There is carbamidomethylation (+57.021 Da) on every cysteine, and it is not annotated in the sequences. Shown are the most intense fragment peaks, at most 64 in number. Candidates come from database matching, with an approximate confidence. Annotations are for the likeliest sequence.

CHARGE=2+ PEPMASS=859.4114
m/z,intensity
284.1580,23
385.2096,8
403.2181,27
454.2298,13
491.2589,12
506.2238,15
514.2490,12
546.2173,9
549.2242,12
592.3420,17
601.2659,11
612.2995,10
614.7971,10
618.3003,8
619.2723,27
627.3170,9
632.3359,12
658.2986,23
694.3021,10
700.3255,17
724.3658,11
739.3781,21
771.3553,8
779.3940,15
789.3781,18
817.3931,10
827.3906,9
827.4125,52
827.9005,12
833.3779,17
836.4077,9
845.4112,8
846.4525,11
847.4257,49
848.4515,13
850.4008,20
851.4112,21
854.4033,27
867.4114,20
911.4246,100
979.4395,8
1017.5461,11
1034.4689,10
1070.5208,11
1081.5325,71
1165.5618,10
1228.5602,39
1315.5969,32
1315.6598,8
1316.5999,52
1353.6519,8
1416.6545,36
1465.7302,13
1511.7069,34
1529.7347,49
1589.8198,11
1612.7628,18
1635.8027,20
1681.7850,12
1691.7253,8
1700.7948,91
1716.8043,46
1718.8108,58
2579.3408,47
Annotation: 592.34 [y5] | 739.38 [y6] | 854.40 [y7] | 911.42 [y8] | 1081.53 [y10] | 1228.56 [y11] | 614.80 [y11(2+)] | 1315.60 [y12] | 658.30 [y12(2+)] | 1416.65 [y13] | 1529.73 [y14] | 403.22 [b4] | 694.30 [b7] | 979.44 [b10] | 836.41 [y7-H2O] | 847.43 [y8-CH4SO] | 1465.73 [y14-CH4SO] | 1511.71 [y14-H2O] | 1612.76 [y15-H2O] | 284.16 [b3-H2O] | 385.21 [b4-H2O] | 619.27 [b6-H2O] | 789.38 [b8-H2O] | 827.41 [precursor-CH4SO(2+)] | 850.40 [precursor-H2O(2+)]
Possible sequences:
1. STLTSM[Oxidation]GLGDM[Oxidation]FNLAK, 0.99
PTMs: oxidation on M6 and oxidation on M11
Monoisotopic mass: 1716.8063 Da
Matched intensity: 51%
Backbone bonds with an ion: 10 of 15
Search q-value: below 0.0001
Neutral mass: 1716.808 Da

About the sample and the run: The proteins were cleaved with trypsin. Instrument = timsTOF Pro.